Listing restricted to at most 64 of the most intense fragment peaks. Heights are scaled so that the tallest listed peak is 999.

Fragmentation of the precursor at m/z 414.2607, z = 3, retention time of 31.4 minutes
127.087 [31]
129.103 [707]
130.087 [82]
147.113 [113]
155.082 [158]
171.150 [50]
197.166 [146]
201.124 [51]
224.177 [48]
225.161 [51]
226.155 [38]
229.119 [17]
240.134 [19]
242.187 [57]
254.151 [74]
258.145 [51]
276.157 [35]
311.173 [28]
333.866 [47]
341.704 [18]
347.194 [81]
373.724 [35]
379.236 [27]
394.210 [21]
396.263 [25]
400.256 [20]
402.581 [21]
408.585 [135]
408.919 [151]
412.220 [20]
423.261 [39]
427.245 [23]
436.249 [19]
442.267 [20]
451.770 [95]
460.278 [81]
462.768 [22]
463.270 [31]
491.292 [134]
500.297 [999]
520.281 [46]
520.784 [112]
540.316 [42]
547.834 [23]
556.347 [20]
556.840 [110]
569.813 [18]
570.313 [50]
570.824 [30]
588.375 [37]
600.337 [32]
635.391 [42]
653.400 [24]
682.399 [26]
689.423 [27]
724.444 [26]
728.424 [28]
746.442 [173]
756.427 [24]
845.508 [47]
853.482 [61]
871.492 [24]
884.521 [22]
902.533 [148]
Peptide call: KLPGVGTKIAEK
P(correct): 0.99
Mods: none | Monoisotopic mass: 1239.7551 Da | Precursor error: +4.2 ppm | Share of listed intensity explained: 81% | Backbone bonds with an ion: 11 of 11 | Protein: DNA polymerase beta (POLB, P06746) | Location: 61-72 | Species: Homo sapiens | Observed mass: 1239.760 Da | Residues the ladder does not order: none
Explained peaks:
147.113	y1
276.157	y2
347.194	y3
460.278	y4
588.375	y5
689.423	y6
746.442	y7
373.724	y7++
845.508	y8
423.261	y8++
902.533	y9
451.770	y9++
500.297	y10++
333.866	y10+++
556.840	y11++
242.187	b2
396.263	b4
653.400	b7
547.834	b11++
129.103	y1-H2O
130.087	y1-NH3
258.145	y2-H2O
442.267	y4-H2O
884.521	y9-H2O
491.292	y10-H2O++
224.177	b2-H2O
225.161	b2-NH3
379.236	b4-NH3
635.391	b7-H2O
408.585	p-NH3+++
127.087	internal PG-CO
155.082	internal PG
254.151	internal PGV
311.173	internal PGVG
400.256	internal GTKI
412.220	internal PGVGT
540.316	internal PGVGTK
408.919	p-NH3+++ M+1

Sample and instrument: In terms of species, the sample is from Homo sapiens. The enzyme used for digestion was trypsin. Fragmentation = HCD.